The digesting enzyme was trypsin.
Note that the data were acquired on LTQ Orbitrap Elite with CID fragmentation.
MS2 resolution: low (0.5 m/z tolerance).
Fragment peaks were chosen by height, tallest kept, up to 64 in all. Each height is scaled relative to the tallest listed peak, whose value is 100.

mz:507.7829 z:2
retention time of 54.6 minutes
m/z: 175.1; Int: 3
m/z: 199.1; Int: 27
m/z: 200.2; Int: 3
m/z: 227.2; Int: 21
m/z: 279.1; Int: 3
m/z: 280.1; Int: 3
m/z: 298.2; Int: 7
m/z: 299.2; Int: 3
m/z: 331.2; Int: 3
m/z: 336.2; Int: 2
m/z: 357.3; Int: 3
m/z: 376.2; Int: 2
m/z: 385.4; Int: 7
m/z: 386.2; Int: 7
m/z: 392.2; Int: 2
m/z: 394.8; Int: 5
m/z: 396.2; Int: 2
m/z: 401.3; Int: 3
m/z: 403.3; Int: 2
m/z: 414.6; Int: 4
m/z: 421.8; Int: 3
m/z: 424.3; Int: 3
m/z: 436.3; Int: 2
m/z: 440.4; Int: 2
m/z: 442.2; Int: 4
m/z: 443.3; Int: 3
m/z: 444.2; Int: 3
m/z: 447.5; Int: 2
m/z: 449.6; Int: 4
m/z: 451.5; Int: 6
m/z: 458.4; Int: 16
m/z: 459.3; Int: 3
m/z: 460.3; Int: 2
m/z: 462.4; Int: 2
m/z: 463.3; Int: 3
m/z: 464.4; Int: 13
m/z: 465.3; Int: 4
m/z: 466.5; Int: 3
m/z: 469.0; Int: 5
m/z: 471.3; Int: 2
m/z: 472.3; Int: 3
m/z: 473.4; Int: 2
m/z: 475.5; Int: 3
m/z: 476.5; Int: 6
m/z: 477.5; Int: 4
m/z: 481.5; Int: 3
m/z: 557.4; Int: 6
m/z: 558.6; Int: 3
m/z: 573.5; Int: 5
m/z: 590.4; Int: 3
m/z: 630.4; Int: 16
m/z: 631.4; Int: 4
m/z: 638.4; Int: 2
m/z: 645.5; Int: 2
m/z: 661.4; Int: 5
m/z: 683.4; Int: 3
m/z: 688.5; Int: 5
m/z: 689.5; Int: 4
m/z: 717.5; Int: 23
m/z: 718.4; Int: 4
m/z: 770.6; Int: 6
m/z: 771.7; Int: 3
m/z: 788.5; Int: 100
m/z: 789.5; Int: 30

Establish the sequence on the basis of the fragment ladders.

The precursor at m/z 507.7829 with charge 2+ has a neutral mass of 1013.551 Da.

The y ladder begins at 19.018 (water plus a proton) and is read from the C-terminus:
y 458.4: +439.4 = residues left unassigned
y 573.5: +115.1 = D
y 630.4: +56.9 = G
y 717.5: +87.1 = S
y 788.5: +71.0 = A
Between the last y ion and the whole peptide (MH+): 226.1 = maybe E + P, or L/I + L/I; order not shown

Here is the b series, read from the N-terminus and starting from a proton (1.007):
b2 227.2: +226.2 = maybe E + P, or L/I + L/I; order not shown
b3 298.2: +71.0 = A
b4 385.4: +87.2 = S
b6 557.4: +172.0 = maybe A + T, or D + G; order not shown
Final b -> MH+ less water: 439.1 = residues left unassigned

So far the sequence reads [gap 226.2]ASGD[gap 439.4], with masses in place of the unread parts.

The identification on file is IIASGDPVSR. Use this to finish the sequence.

226.2: II, 226.168 by calculation
439.4: PVSR, 439.254 by calculation
Whole peptide: calculated 1013.551 Da, measured 1013.551.

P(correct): 0.99
Ions assigned: 227.2 is b2 | 298.2 is b3 | 385.4 is b4 | 424.3 is b5-H2O | 458.4 is y4 | 459.3 is y4 13C | 557.4 is b6 | 558.6 is b6 13C | 573.5 is y5 | 630.4 is y6 | 631.4 is y6 13C | 717.5 is y7 | 718.4 is y7 13C | 770.6 is y8-H2O | 771.7 is y8-H2O 13C | 788.5 is y8 | 789.5 is y8 13C